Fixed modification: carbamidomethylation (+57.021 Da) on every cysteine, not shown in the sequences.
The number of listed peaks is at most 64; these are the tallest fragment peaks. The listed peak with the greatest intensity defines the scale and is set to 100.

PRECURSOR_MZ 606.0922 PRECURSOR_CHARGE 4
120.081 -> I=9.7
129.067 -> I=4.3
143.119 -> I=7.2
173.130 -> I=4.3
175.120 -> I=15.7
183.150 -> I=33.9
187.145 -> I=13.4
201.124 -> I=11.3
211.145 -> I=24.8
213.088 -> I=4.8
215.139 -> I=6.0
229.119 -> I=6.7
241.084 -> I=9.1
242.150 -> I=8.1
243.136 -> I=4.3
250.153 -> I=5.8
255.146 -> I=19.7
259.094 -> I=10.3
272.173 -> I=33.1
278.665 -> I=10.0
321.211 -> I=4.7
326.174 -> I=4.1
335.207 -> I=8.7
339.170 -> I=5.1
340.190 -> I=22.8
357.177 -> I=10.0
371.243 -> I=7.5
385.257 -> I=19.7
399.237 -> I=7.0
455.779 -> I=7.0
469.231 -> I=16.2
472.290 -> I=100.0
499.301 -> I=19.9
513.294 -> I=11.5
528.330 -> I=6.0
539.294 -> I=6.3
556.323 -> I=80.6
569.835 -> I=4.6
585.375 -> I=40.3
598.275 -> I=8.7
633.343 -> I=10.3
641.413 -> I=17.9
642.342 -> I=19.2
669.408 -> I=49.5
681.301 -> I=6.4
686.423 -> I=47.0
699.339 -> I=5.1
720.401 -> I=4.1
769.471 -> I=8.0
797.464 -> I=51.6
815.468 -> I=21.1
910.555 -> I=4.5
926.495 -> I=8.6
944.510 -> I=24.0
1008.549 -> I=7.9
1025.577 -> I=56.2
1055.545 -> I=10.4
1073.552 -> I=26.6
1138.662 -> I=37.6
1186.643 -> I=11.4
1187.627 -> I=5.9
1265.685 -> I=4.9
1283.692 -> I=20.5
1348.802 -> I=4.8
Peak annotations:
175.12	y1 +R
272.17	y2 +P
385.26	y3 +L
472.29	y4 +S
585.38	y5 +L
686.42	y6 +T
815.47	y7 +E
944.51	y8 +E
1073.55	y9 +E
1186.64	y10 +L
1283.69	y11 +P
642.34	y11++
371.24	b3 +RTL
499.30	b4 +Q
250.15	b4++
556.32	b5 +G
278.67	b5++
669.41	b6 +L
335.21	b6++
797.46	b7 +Q
399.24	b7++
910.56	b8 +L
455.78	b8++
1025.58	b9 +D
513.29	b9++
1138.66	b10 +L
569.84	b10++
1348.80	b12 +PL
255.15	y2-NH3
926.50	y8-H2O
1055.55	y9-H2O
1265.69	y11-H2O
633.34	y11-H2O++
539.29	b5-NH3
1008.55	b9-NH3
528.33	a5
641.41	a6
769.47	a7
173.13	internal-LS-CO
183.15	internal-LP-CO
187.15	internal-TL-CO
201.12	internal-LS
211.15	internal-LP
215.14	internal-TL
229.12	internal-LD
241.08	internal-EE-H2O
242.15	internal-LQ
243.14	internal-LE
259.09	internal-EE
326.17	internal-DLP
340.19	internal-PLE
357.18	internal-QLD
469.23	internal-PLEE
598.28	internal-PLEEE
Proposed sequence: RTLQGLQLDLPLEEETLSLPR
How sure: very strong, 99%
Elemental formula: C106H181N29O35; Calculated mass: 2420.3275 Da; Precursor error: +5.0 ppm; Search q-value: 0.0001; Protein: Laminin subunit beta-3 (LAMB3, Q13751); Position in protein: 660-680; Observed mass: 2420.340 Da; Order not shown by the fragments: R1-L3

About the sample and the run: Taxonomy: Homo sapiens. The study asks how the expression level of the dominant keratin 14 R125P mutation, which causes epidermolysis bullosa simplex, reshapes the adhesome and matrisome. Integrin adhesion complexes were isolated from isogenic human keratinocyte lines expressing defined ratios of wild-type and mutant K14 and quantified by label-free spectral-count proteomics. Experimental condition: material: integrin adhesion complexes from keratinocytes; time: 72 h culture; extract: DTBP-crosslinked integrin adhesion complex isolation, in-gel trypsin digestion. enzyme=trypsin. Instrument used: Q Exactive HF.